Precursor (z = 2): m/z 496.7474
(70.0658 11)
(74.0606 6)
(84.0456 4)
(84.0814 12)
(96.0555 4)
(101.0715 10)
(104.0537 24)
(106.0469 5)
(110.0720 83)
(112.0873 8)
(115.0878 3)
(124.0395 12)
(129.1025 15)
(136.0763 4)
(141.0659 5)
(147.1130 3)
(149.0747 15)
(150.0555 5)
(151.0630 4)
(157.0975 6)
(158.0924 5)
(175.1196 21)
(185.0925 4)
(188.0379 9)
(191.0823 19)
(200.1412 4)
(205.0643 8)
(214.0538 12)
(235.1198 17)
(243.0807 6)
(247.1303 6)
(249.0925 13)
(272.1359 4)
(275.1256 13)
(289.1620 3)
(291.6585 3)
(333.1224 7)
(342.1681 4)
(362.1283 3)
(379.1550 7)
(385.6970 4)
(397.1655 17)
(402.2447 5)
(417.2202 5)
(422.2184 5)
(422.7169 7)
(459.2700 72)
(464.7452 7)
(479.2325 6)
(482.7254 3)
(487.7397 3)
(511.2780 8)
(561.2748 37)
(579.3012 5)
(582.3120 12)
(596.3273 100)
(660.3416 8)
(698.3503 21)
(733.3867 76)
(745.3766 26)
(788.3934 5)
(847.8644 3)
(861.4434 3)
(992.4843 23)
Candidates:
- MQHHGLGGR | 99%
Calculated mass: 991.4770 Da
Error: +3.3 ppm
Cleavages seen: 7 of 8
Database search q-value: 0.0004
Species: Streptomyces rimosus
Interpreted peaks: 596.3273 y6, 110.0720 imm(H), 733.3867 y7, 459.2700 y5, 104.0537 imm(M), 992.4843 precursor, 175.1196 y1, 397.1655 b3, 275.1256 int(HH), 101.0715 imm(Q), 112.0873 imm(R-NH3), 422.7169 y8-NH3²⁺, 379.1550 b3-H2O, 243.0807 b2-NH3, 247.1303 int(HH-CO), 402.2447 y4, 579.3012 y6-NH3, 158.0924 y1-NH3, 84.0456 imm(Q-NH3), 272.1359 y3-NH3, 289.1620 y3, 487.7397 precursor-H2O²⁺, 861.4434 y8

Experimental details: Organism(s): Streptomyces rimosus subsp. rimosus. Sample details: material: cells. Protease used: trypsin. Instrument = Q Exactive HF. Charge deconvolution was applied to those fragments whose charge was readable.